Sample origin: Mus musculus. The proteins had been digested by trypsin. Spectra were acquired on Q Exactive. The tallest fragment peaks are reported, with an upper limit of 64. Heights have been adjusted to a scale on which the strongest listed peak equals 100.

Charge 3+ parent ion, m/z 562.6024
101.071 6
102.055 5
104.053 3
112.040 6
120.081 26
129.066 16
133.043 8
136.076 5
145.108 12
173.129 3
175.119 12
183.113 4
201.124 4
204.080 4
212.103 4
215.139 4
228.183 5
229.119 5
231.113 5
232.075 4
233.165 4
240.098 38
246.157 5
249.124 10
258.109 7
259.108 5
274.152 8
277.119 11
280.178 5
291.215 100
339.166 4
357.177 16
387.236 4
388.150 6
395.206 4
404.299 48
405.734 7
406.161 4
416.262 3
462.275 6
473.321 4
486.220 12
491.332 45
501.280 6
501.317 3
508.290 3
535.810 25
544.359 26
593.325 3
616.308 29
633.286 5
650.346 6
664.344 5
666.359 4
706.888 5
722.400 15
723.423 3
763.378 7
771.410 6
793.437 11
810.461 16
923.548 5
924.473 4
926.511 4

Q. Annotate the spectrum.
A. 101.071 [imm. Q], 102.055 [a1], 104.053 [imm. M], 120.081 [imm. F], 133.043 [imm. C(cam)], 145.108 [cleaved tag], 173.129 [int. SL-CO], 183.113 [int. SL-H2O], 201.124 [int. SL], 204.080 [int. AC[Carbamidomethyl]-CO], 229.119 [int. VE], 232.075 [int. AC[Carbamidomethyl]], 240.098 [b2-H2O], 249.124 [int. EF-CO], 258.109 [b2], 259.108 [int. EF-H2O], 277.119 [int. EF], 291.215 [y1], 339.166 [b3-H2O], 357.177 [b3], 388.150 [int. EFE-H2O], 404.299 [y2], 406.161 [int. EFE], 473.321 [y3-H2O], 486.220 [b4], 491.332 [y3], 544.359 [y4-H2O], 633.286 [b5], 722.400 [y5], 793.437 [y6], 924.473 [y7]

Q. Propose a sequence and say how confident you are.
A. [Acetyl]-SQVEFEMAC[Carbamidomethyl]ASLK[iTRAQ4plex]
Confidence: very high

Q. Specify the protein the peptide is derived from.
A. Diazepam-binding inhibitor-like 5 (Dbil5, O09035), residues 2 to 14.

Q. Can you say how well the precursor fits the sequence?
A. The computed m/z is 562.6047; the error is therefore -4.1 ppm.

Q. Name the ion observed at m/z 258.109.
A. m/z 258.109 is identified as b2, representing the first 2 residues (SQ), charge 1+.

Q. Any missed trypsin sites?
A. No, none.